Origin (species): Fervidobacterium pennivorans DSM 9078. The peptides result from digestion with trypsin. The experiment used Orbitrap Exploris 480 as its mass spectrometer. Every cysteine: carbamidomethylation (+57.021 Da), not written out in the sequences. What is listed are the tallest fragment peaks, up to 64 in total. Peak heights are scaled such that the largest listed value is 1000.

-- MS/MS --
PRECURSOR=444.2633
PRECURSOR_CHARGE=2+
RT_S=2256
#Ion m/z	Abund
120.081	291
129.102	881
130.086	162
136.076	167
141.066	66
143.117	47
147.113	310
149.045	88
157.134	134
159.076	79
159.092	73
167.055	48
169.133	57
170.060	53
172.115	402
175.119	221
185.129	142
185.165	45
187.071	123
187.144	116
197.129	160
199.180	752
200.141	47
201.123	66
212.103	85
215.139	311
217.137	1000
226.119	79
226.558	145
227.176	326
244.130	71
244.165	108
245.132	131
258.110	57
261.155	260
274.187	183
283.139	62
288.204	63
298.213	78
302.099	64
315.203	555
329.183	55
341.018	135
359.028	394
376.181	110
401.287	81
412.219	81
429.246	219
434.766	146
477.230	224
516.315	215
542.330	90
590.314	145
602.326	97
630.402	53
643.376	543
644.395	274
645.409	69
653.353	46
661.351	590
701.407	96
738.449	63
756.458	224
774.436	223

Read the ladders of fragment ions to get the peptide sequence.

From precursor m/z 444.2633 and charge 2+, the neutral mass comes to 886.512 Da.

y ladder from the C-terminus, baseline water + proton = 19.018:
y1 147.113: +128.095 = K
y2 261.155: +114.042 = N
y3 376.181: +115.026 = D
y4 477.230: +101.049 = T
y5 590.314: +113.084 = L/I
y6 661.351: +71.037 = A
y7 774.436: +113.085 = L/I
From: last y ion; to: whole peptide (MH+); difference: 113.08 = L/I

Starting from a proton (1.007), the b series reads from the N-terminus:
b2 227.176: +226.169 = maybe L/I + L/I
b3 298.213: +71.037 = A

Sequence matched: ILALTDNK (theoretical mass 886.512 Da). Telling L from I takes more than these masses.

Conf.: firm
Explained peaks:
129.102,y1-H2O+
130.086,y1-NH3+
147.113,y1+
199.180,a2+
227.176,b2+
244.130,y2-NH3+
261.155,y2+
298.213,b3+
376.181,y3+
477.230,y4+
590.314,y5+
661.351,y6+
774.436,y7+